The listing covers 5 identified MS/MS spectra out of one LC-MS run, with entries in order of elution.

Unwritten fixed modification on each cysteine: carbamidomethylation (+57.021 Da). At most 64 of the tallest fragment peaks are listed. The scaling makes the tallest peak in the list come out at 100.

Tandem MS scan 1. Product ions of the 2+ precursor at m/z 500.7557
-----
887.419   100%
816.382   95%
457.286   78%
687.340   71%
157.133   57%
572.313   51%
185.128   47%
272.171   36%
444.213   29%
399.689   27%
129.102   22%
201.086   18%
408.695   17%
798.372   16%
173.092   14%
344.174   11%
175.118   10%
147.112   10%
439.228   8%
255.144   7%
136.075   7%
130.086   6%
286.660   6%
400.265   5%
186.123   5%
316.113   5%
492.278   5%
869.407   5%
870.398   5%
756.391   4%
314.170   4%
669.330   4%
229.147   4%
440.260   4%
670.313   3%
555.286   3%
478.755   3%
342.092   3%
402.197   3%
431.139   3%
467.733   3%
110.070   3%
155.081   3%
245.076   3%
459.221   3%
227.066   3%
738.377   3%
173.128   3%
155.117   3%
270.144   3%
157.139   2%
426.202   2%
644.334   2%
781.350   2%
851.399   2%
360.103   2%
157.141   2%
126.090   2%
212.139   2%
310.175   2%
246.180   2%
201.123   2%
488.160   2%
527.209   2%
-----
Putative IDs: {"IAEDDGKPR": 0.90}
Species: Homo sapiens
Fragment matches: {"175.118": "y1", "272.171": "y2", "400.265": "y3", "457.286": "y4", "229.147": "y4(2+)", "572.313": "y5", "286.660": "y5(2+)", "687.340": "y6", "344.174": "y6(2+)", "816.382": "y7", "408.695": "y7(2+)", "887.419": "y8", "444.213": "y8(2+)", "185.128": "b2", "314.170": "b3", "255.144": "y2-17", "440.260": "y4-17", "555.286": "y5-17", "669.330": "y6-18", "670.313": "y6-17", "798.372": "y7-18", "399.689": "y7-18(2+)", "869.407": "y8-18", "870.398": "y8-17", "157.133": "a2", "173.092": "internal-AE-28", "186.123": "internal-GK", "201.086": "internal-AE", "227.066": "internal-ED-18", "245.076": "internal-ED", "316.113": "internal-AED", "342.092": "internal-EDD-18", "360.103": "internal-EDD", "431.139": "internal-AEDD"}

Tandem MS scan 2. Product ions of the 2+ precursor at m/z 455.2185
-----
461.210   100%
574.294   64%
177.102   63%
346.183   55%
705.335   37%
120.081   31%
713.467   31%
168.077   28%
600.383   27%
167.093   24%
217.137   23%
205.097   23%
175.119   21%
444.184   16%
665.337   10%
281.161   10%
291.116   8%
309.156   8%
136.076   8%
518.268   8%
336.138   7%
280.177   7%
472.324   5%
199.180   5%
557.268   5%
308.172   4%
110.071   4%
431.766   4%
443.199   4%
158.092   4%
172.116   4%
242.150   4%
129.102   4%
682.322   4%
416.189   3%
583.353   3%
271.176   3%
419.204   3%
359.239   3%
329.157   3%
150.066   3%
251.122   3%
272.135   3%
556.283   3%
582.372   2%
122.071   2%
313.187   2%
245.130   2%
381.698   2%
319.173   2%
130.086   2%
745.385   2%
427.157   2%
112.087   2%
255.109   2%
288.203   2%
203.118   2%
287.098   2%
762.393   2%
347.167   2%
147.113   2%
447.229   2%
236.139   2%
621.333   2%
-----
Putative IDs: {"GFMIN[Deamidated]GNR": 0.98}
Species: Homo sapiens
Fragment matches: {"175.119": "y1", "346.183": "y3", "461.210": "y4", "574.294": "y5", "705.335": "y6", "205.097": "b2", "336.138": "b3", "158.092": "y1-17", "272.135": "y2-17", "329.157": "y3-17", "443.199": "y4-18", "444.184": "y4-17", "557.268": "y5-17", "177.102": "a2", "217.137": "internal-MI-28", "245.130": "internal-MI", "287.098": "internal-N[Deamidated]GN", "112.087": "imm(R-17)", "120.081": "imm(F)"}

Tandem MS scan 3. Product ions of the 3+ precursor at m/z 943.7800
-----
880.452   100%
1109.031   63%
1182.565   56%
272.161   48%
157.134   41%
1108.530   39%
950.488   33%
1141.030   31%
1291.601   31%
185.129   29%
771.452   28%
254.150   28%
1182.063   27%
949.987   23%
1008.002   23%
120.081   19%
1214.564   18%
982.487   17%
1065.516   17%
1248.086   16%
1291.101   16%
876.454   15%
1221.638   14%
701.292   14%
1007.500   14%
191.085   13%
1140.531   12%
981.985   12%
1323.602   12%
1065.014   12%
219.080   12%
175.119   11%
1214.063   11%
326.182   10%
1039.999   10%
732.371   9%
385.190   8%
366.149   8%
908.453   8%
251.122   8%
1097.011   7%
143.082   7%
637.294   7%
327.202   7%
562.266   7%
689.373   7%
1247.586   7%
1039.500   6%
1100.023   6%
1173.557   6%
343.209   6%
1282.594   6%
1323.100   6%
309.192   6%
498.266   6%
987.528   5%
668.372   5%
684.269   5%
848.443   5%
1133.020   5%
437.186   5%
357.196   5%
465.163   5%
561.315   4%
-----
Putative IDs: {"ALSMFSDDFGSFM[Oxidation]RPHSEPLAFPAR": 0.99}
Species: Homo sapiens
Fragment matches: {"175.119": "y1", "343.209": "y3", "561.315": "y5", "771.452": "y7", "987.528": "y9", "1221.638": "y11", "689.373": "y12(2+)", "908.453": "y16(2+)", "981.985": "y17(2+)", "1039.500": "y18(2+)", "1097.011": "y19(2+)", "1140.531": "y20(2+)", "1214.063": "y21(2+)", "1323.100": "y23(2+)", "185.129": "b2", "272.161": "b3", "326.182": "y3-17", "876.454": "y16-64(2+)", "949.987": "y17-64(2+)", "1007.500": "y18-64(2+)", "1065.014": "y19-64(2+)", "1108.530": "y20-64(2+)", "1182.063": "y21-64(2+)", "1291.101": "y23-64(2+)", "254.150": "b3-18", "385.190": "b4-18", "157.134": "a2", "366.149": "internal-SMF", "465.163": "internal-FSDD", "120.081": "imm(F)", "950.488": "y17-64(2+) iso1", "982.487": "y17(2+) iso1", "1008.002": "y18-64(2+) iso1", "1039.999": "y18(2+) iso1", "1065.516": "y19-64(2+) iso1", "1109.031": "y20-64(2+) iso1", "1141.030": "y20(2+) iso1", "1182.565": "y21-64(2+) iso1", "1214.564": "y21(2+) iso1", "1291.601": "y23-64(2+) iso1", "1323.602": "y23(2+) iso1"}

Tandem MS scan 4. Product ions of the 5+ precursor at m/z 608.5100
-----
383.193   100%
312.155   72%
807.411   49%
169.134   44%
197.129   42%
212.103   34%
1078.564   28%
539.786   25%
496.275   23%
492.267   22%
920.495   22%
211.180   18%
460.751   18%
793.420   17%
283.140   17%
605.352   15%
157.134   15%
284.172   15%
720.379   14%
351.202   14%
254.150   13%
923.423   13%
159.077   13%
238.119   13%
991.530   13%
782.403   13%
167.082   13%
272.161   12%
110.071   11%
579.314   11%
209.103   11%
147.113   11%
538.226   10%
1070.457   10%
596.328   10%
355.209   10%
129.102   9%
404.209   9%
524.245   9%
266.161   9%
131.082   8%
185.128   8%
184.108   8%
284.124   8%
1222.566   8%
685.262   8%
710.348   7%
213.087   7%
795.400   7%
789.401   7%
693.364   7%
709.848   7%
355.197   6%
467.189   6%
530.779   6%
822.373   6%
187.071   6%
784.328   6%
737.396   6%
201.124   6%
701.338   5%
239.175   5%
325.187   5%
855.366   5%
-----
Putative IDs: {"[Acetyl]-VADALTNAVAHVDDMPNALSALSDLHAHK": 0.90}
Species: Homo sapiens
Fragment matches: {"147.113": "y1", "284.172": "y2", "355.209": "y3", "492.267": "y4", "605.352": "y5", "720.379": "y6", "807.411": "y7", "404.209": "y7(2+)", "920.495": "y8", "460.751": "y8(2+)", "991.530": "y9", "496.275": "y9(2+)", "1078.564": "y10", "539.786": "y10(2+)", "596.328": "y11(2+)", "737.396": "y14(2+)", "129.102": "y1-18", "266.161": "y2-18", "789.401": "y7-18", "530.779": "y10-18(2+)", "185.128": "a2", "254.150": "internal-ALS-18", "272.161": "internal-ALS", "283.140": "internal-PNA", "467.189": "internal-HVDD", "110.071": "imm(H)"}

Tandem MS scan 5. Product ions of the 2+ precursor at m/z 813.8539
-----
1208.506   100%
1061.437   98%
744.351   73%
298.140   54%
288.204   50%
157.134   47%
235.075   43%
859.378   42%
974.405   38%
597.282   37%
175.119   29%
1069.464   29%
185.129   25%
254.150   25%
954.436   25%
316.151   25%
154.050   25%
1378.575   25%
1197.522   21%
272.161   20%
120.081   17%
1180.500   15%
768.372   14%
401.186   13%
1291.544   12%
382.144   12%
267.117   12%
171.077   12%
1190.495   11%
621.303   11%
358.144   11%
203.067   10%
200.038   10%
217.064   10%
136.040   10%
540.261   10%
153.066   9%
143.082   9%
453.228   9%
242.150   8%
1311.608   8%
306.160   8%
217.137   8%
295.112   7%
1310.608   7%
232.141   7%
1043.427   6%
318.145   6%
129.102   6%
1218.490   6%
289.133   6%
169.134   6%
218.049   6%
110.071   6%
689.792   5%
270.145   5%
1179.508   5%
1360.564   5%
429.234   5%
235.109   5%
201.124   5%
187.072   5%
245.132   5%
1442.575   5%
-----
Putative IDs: {"ALSM[Oxidation]FSDDFGSFMR": 0.99}
Species: Homo sapiens
Fragment matches: {"175.119": "y1", "306.160": "y2", "453.228": "y3", "540.261": "y4", "597.282": "y5", "744.351": "y6", "859.378": "y7", "974.405": "y8", "1061.437": "y9", "1208.506": "y10", "1442.575": "y12", "185.129": "b2", "272.161": "b3", "289.133": "y2-17", "1043.427": "y9-18", "1190.495": "y10-18", "1291.544": "y11-64", "1378.575": "y12-64", "254.150": "b3-18", "401.186": "b4-18", "157.134": "a2", "201.124": "internal-LS", "203.067": "internal-SD", "217.064": "internal-SM[Oxidation]-18", "235.075": "internal-SM[Oxidation]", "235.109": "internal-FS", "267.117": "internal-M[Oxidation]F-28", "295.112": "internal-M[Oxidation]F", "382.144": "internal-SM[Oxidation]F", "120.081": "imm(F)"}

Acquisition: The origin of the sample is Homo sapiens. The sample: clinical group: histologically normal; time: adult; material: heart; extract: SDS-PAGE gel protein fractionation; method: gel fractionation, LTQ Orbitrap Elite; fraction: 20. Protease for the digest: trypsin. Spectra were acquired by HCD fragmentation.